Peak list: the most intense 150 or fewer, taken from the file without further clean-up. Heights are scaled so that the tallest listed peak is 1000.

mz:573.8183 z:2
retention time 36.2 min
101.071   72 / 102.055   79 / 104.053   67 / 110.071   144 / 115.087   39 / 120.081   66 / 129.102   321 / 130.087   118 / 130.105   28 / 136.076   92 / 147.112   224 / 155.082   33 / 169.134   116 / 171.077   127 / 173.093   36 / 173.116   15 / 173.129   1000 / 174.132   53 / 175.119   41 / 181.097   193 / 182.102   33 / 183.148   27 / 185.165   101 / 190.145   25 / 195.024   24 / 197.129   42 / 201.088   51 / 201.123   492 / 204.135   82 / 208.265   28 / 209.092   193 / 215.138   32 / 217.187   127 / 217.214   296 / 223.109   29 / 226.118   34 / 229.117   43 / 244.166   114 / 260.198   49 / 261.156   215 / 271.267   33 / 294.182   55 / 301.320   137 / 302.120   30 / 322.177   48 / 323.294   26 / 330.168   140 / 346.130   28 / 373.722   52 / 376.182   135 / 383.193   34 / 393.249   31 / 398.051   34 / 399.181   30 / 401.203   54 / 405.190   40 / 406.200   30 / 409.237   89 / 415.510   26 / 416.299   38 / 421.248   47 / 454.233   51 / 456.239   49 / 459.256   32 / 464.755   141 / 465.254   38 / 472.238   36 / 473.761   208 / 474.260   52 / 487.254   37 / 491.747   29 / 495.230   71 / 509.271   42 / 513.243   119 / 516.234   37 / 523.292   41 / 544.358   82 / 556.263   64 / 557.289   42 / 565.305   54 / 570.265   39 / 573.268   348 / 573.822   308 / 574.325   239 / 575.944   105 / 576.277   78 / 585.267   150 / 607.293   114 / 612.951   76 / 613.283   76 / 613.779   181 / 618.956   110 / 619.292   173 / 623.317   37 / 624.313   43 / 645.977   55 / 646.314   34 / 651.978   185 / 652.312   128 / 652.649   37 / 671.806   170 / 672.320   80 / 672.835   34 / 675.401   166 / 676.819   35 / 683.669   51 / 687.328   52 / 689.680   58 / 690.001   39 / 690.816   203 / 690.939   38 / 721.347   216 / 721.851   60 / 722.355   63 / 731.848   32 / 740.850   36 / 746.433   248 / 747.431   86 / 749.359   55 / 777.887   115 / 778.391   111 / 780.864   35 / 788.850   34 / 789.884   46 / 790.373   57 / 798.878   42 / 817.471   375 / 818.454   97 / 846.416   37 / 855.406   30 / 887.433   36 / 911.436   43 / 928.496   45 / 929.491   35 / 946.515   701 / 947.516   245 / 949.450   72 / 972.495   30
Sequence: TVEAAMQRLK (confident, 99%)
Chemical formula: C48H87N15O15S
Share of listed intensity explained: 46%
Protein match: F-box only protein 22 (Fbxo22, Q78JE5)
Taxon: Mus musculus
Measured neutral mass: 1145.622 Da
Peak labels: 101.071 [imm Q] | 102.055 [imm E] | 104.053 [imm M] | 129.102 [y1-H2O] | 130.087 [y1-NH3] | 130.105 [y1-H2O+i] | 147.112 [y1] | 173.093 [int EA-CO] | 173.129 [a2] | 174.132 [a2+i] | 201.088 [int EA] | 201.123 [b2] | 229.117 [int VE] | 260.198 [y2] | 330.168 [b3] | 373.722 [y6²⁺] | 383.193 [b4-H2O] | 401.203 [b4] | 409.237 [y7²⁺] | 416.299 [y3] | 454.233 [b5-H2O] | 464.755 [y8-H2O²⁺] | 465.254 [y8-H2O²⁺+i] | 472.238 [b5] | 473.761 [y8²⁺] | 474.260 [y8²⁺+i] | 523.292 [y9²⁺] | 544.358 [y4] | 565.305 [precursor-NH3²⁺] | 573.822 [precursor²⁺] | 574.325 [precursor²⁺+i] | 585.267 [b6-H2O] | 675.401 [y5] | 746.433 [y6] | 747.431 [y6+i] | 817.471 [y7] | 887.433 [b8] | 928.496 [y8-H2O] | 946.515 [y8] | 947.516 [y8+i]

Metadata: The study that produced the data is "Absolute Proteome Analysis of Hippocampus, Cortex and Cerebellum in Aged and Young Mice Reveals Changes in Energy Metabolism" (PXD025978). The sample under study is from Mus musculus. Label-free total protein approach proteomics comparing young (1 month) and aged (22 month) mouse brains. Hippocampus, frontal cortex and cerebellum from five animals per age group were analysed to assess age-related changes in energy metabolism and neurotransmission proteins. Sample conditions: strain: C57BL/10J; extract: SDS lysate, MED FASP LysC and trypsin digest. Cleaved with trypsin. MS instrument: Q Exactive HF | fragmentation: HCD.